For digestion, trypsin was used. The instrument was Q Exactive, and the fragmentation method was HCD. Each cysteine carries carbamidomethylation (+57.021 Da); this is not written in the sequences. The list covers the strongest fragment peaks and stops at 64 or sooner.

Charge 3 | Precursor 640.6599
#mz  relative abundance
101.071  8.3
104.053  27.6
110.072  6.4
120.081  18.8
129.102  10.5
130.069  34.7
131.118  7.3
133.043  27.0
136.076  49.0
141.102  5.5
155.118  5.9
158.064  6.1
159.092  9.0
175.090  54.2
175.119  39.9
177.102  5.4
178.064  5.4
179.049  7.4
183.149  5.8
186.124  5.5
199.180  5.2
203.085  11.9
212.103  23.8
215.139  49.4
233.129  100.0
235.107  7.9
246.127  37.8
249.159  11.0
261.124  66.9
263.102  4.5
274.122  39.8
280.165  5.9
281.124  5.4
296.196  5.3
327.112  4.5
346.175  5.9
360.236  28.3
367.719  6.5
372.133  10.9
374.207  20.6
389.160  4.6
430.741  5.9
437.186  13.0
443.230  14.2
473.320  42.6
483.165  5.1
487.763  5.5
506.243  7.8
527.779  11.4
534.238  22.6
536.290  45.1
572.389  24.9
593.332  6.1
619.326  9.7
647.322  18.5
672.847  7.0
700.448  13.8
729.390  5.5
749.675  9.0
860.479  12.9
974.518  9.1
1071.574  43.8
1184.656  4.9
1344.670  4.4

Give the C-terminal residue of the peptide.
That is arginine (R).

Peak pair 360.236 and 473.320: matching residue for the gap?
Observed 113.084, residue mass 113.084, matched to leucine or isoleucine (L/I).

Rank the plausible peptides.
  MAPYLCLPNCQVLGKR | high, 99%

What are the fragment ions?
Imm-Q: 101.071
Imm-M: 104.053
Imm-C(cam): 133.043
Imm-Y: 136.076
a_2: 175.090
y_1: 175.119
b_2: 203.085
y_3: 360.236
int. PNC: 372.133
int. PYL: 374.207
y_7²⁺: 430.741
int. YLC: 437.186
y_4: 473.320
y_8²⁺: 487.763
y_9-NH3²⁺: 527.779
int. PYLC: 534.238
y_9²⁺: 536.290
y_5: 572.389
int. PYLCL: 647.322
y_11²⁺: 672.847
y_6: 700.448
y_12²⁺: 729.390
y_7: 860.479
y_8: 974.518
y_9: 1071.574
y_10: 1184.656

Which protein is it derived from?
WSC domain-containing protein (BOX15_Mlig024181g1, A0A267DDF4), residues 1 to 16; it is shared, with other genes numbering 1.

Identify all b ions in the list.
b2.

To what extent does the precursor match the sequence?
Referenced to the computed m/z of 640.6599, the error is 0.0 ppm.